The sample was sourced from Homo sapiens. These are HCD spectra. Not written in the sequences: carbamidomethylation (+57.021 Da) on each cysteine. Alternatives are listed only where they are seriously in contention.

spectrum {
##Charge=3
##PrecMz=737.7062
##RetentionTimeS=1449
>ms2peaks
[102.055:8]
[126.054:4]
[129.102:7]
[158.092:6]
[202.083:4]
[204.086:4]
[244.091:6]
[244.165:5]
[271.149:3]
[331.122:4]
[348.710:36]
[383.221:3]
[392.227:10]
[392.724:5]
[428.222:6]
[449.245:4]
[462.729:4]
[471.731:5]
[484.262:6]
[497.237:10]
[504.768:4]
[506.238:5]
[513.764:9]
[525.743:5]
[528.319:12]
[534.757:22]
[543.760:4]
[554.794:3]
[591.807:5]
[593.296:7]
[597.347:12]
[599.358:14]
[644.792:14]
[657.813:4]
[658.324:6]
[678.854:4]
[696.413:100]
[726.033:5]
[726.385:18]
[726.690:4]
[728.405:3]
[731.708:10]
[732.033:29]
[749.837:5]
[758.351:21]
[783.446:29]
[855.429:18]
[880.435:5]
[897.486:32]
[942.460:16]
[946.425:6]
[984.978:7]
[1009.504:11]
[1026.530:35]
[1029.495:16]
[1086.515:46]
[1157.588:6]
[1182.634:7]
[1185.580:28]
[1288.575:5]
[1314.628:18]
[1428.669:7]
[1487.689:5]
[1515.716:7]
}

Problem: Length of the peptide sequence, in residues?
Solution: Number of residues: 21.

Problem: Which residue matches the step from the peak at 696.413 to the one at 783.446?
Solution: Subtraction gives 87.033, which matches the residue mass of serine (S) (87.032).

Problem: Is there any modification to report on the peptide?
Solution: Negative.

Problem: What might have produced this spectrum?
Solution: NRVNLEESSGVENSPAGARPK (confidence 0.95)

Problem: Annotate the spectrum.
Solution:
244.165,y2
528.319,y5
599.358,y6
696.413,y7
348.710,y7²⁺
783.446,y8
392.227,y8²⁺
897.486,y9
449.245,y9²⁺
1026.530,y10
513.764,y10²⁺
1182.634,y12
591.807,y12²⁺
678.854,y14²⁺
271.149,b2
484.262,b4
597.347,b5
726.385,b6
855.429,b7
428.222,b7²⁺
942.460,b8
471.731,b8²⁺
1029.495,b9
1086.515,b10
543.760,b10²⁺
1185.580,b11
593.296,b11²⁺
1314.628,b12
657.813,b12²⁺
1428.669,b13
1515.716,b14
758.351,b14²⁺
129.102,y1-H2O
383.221,y8-H2O²⁺
1009.504,y10-NH3
504.768,y10-H2O²⁺
554.794,y11-NH3²⁺
462.729,b8-H2O²⁺
506.238,b9-H2O²⁺
534.757,b10-H2O²⁺
749.837,b14-NH3²⁺
1157.588,a11
731.708,precursor-H2O³⁺
732.033,precursor-NH3³⁺
202.083,int NS
244.091,int EN
331.122,int ENS
102.055,imm. E